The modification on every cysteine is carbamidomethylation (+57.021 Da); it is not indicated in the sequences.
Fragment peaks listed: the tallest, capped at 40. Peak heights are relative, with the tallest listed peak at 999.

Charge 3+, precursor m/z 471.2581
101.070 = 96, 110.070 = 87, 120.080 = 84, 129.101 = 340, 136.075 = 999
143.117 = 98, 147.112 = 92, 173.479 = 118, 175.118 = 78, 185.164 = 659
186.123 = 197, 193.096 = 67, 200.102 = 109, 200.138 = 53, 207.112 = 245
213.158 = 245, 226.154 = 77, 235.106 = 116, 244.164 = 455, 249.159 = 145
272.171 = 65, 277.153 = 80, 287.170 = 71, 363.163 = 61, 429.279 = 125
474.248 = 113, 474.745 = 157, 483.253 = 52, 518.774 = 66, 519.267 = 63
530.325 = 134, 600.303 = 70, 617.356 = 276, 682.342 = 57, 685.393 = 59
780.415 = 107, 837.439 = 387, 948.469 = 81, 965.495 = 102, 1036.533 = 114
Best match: VLYAQGYSTGKPK
Confidence: firm
Mods: none
Chemical formula: C65H102N16O19
Calculated monoisotopic mass: 1410.7507 Da
Error: +1.2 ppm
Backbone bonds with an ion: 10 of 12
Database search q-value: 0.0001
Residues the ladder does not order: V1-L2, G10-K11
Labelled peaks:
ion	m/z
y1	147.112
y2	244.164
y4	429.279
y5	530.325
y6	617.356
y7	780.415
y8	837.439
y9	965.495
y9^2+	483.253
y10	1036.533
y10^2+	518.774
y11^2+	600.303
b2	213.158
y1-18	129.101
y2-18	226.154
y9-17	948.469
y9-18^2+	474.248
y9-17^2+	474.745
a2	185.164
internal GK	186.123
internal AQ	200.102
internal YA-28	207.112
internal YA	235.106
internal LY-28	249.159
internal LY	277.153
internal TGK	287.170
internal YAQ	363.163
Imm-Q	101.070
Imm-Y	136.075

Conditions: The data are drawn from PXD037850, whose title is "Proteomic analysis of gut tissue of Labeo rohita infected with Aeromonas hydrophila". Biological source: Labeo rohita. Experimental condition: material: intestine tissue; treatment: vehicle (PBS injection); time: 48 hours post infection. Enzyme used for proteolysis: trypsin. Spectra were recorded on Orbitrap Fusion using HCD fragmentation.